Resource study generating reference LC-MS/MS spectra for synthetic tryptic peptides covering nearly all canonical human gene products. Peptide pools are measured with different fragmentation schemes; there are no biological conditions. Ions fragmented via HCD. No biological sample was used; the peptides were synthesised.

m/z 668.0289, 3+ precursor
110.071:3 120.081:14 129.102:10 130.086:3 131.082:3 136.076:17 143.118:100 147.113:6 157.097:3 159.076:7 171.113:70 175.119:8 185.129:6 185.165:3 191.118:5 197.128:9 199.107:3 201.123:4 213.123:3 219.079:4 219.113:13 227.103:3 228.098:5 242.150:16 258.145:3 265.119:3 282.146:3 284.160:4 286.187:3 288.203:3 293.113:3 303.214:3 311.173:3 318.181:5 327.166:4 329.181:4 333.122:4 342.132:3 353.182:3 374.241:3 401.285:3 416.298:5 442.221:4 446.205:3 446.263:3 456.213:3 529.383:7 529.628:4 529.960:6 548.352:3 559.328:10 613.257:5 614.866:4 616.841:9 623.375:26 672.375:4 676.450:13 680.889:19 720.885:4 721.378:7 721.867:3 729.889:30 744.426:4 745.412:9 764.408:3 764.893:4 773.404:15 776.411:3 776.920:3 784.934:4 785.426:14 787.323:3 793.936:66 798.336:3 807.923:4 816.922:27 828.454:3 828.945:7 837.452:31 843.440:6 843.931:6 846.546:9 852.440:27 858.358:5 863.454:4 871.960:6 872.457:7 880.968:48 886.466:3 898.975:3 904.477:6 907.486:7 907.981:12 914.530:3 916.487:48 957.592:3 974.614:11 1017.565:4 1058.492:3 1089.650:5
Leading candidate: GLASSPEDRDQGLFLLRK (0.99)
Modified residues: none
Monoisotopic mass: 2001.0643 Da
Precursor mass error: +0.3 ppm
Matched intensity: 65%
Neutral mass: 2001.065 Da
What each peak is: a2 at 143.118; b2 at 171.113; y13(2+) at 793.936; y16(2+) at 916.487; y15(2+) at 880.968; y14(2+) at 837.452; y10(2+) at 623.375; y11(2+) at 680.889; b3 at 242.150; y13-17(2+) at 785.426; Imm-F at 120.081; y5 at 676.450; y16-17(2+) at 907.981; y8 at 974.614; y1-18 at 129.102; y12(2+) at 745.412; y16-18(2+) at 907.486; y14-17(2+) at 828.945; y15-17(2+) at 872.457; y4 at 529.383; AS internal at 159.076; y1 at 147.113; y15-18(2+) at 871.960; LA internal at 185.129; y3 at 416.298; y9 at 1089.650; GLF internal at 318.181; PEDRD internal at 613.257; y11-17(2+) at 672.375; b4 at 329.181; y10-17(2+) at 614.866; y13-18(2+) at 784.934; PE-28 internal at 199.107; y1-17 at 130.086; y2-17 at 286.187; y14-18(2+) at 828.454; LFL internal at 374.241; PE internal at 227.103; PED internal at 342.132; AS-28 internal at 131.082; b4-18 at 311.173; y8-17 at 957.592; y2 at 303.214